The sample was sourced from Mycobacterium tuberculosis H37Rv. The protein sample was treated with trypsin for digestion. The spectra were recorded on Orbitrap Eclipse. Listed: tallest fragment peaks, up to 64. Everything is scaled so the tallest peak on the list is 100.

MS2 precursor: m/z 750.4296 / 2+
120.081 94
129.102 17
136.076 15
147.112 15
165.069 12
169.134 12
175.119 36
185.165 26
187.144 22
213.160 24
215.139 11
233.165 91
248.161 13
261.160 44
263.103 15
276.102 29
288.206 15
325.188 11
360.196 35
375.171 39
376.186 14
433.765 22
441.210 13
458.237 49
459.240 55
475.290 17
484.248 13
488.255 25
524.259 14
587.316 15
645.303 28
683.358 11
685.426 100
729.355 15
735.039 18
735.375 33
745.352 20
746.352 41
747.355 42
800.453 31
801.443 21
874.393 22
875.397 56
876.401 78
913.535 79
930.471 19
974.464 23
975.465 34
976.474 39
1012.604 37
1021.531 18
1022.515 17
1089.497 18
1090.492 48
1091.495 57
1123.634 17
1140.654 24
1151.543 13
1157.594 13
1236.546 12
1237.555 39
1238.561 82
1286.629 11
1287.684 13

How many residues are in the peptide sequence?
Number of residues: 13.

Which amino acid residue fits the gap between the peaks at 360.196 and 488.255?
Gap of 128.059 observed, consistent with residue mass 128.059 for glutamine (Q).

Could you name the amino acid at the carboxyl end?
K (lysine).

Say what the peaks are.
y1-18 = 129.102; y1 = 147.112; a2 = 185.165; b2 = 213.160; y2 = 248.161; internal PIN = 325.188; b3 = 360.196; internal VM[Oxidation]Q = 375.171; y4 = 475.290; b4 = 488.255; b5 = 587.316; y6 = 685.426; y7 = 800.453; y8 = 913.535; y9 = 1012.604; y10-17 = 1123.634; y10 = 1140.654

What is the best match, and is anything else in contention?
IVM[Oxidation]QVLDPINLTK
Chance of being right: 99%
Next best: none in contention

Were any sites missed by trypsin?
None.